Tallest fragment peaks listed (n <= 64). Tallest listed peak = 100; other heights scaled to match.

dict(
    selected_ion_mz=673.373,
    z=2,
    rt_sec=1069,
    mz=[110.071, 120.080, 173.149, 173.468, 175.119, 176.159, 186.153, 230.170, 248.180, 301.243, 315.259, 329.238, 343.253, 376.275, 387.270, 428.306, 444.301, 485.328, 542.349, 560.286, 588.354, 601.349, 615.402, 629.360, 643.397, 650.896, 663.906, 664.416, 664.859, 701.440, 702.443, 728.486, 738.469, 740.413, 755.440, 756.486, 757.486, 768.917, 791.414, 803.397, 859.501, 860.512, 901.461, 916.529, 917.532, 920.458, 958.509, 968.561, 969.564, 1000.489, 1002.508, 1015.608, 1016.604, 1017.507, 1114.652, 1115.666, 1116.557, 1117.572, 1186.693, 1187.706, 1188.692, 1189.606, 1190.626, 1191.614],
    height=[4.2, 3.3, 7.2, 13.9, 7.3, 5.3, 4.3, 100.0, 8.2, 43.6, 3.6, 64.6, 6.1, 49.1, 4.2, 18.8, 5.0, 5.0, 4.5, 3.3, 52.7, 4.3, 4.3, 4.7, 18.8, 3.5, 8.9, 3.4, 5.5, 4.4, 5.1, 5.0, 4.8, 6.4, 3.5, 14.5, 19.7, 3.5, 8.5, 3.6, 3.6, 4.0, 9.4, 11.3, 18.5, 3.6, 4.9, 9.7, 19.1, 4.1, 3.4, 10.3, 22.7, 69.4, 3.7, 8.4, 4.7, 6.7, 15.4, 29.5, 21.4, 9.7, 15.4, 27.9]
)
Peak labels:
120.080	F immonium
175.119	y1
230.170	cleaved tag
301.243	a1
329.238	b1
664.859	p-17^2+
740.413	b5
791.414	y8
920.458	y9
958.509	b7
1000.489	y10-17
1017.507	y10
Best match: [+229.1629]-VPEGQFAGVGR - very high
Mods: a TMT 6/10/11-plex tag on the N-terminus
Calculated mass: 1344.7353 Da
Bond coverage: 6 of 10
From protein: Uncharacterized protein (CTHT_0000440, G0RXU7)
Position in protein: 149-159
Probably co-isolated: [+229.1629]-VVGGTIPDK[+229.1629] [z=2] - y1 376.275, b2 428.306, b3 485.328, b4 542.349, y3 588.354, b5 643.397, y4 701.440, y6 859.501, y7 916.529, b8 968.561

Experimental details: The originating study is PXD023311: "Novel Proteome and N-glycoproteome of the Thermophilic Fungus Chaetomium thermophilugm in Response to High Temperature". The sample comes from Thermochaetoides thermophila. Sample details: strain: CGMCC 3.17990; material: mycelium; medium: CCM medium; time: 3 days growth; temperature: 30, 50 and 55 °C mixed in one TMT set; fraction: 6. The digesting enzyme was trypsin. MS instrument: Q Exactive Plus | fragmentation: HCD.